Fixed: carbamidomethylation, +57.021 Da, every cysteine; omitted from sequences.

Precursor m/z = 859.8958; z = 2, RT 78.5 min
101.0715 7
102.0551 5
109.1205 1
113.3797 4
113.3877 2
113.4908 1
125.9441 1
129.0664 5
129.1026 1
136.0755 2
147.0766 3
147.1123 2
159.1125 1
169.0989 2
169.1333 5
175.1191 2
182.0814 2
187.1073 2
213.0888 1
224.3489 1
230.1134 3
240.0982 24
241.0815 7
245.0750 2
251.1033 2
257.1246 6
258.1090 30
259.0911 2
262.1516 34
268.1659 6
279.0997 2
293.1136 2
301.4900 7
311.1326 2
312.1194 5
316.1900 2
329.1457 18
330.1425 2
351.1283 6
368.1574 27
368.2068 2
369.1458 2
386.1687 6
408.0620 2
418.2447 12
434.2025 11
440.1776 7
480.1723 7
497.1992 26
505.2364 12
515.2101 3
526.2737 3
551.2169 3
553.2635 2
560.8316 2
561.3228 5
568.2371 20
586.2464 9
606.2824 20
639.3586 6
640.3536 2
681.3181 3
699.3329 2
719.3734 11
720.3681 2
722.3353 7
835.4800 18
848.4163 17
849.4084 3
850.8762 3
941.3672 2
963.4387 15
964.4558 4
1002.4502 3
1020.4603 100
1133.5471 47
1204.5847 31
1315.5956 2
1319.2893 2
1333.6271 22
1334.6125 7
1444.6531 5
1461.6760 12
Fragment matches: 175.1191 -> y1, 262.1516 -> y2, 434.2025 -> y4, 505.2364 -> y5, 606.2824 -> y6, 719.3734 -> y7, 848.4163 -> y8, 963.4387 -> y9, 1020.4603 -> y10, 1133.5471 -> y11, 1204.5847 -> y12, 1333.6271 -> y13, 1461.6760 -> y14, 258.1090 -> b2, 386.1687 -> b3, 515.2101 -> b4, 586.2464 -> b5, 699.3329 -> b6, 1002.4502 -> y10-H2O, 1444.6531 -> y14-NH3, 722.3353 -> y14-H2O++, 240.0982 -> b2-H2O, 241.0815 -> b2-NH3, 368.1574 -> b3-H2O, 497.1992 -> b4-H2O, 568.2371 -> b5-H2O, 681.3181 -> b6-H2O, 102.0551 -> a1, 230.1134 -> a2, 129.0664 -> int. AG, 245.0750 -> int. DE, 257.1246 -> int. QQ, 329.1457 -> int. QEA, 101.0715 -> immonium Q
Leading candidate: EQQEALGDELTAGDSR
Probability correct: 0.99
Other candidates: none found
Modified residues: none | Elemental formula: C68H111N21O31 | Calculated mass: 1717.7755 Da | Precursor error: +0.9 ppm | Backbone bonds with an ion: 13 of 15 | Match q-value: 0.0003 | From protein: Piezo type mechanosensitive ion channel component 1 (Er blood group) (PIEZO1, A0A8V0XUA2) | Residues whose order the peaks leave open: E1-Q2, G13-D14

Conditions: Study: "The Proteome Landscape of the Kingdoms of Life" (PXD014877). Recorded for this sample: organism: Gallus gallus; fraction: high-pH fraction 7. enzyme=trypsin. Instrument: Q Exactive; fragmentation: HCD.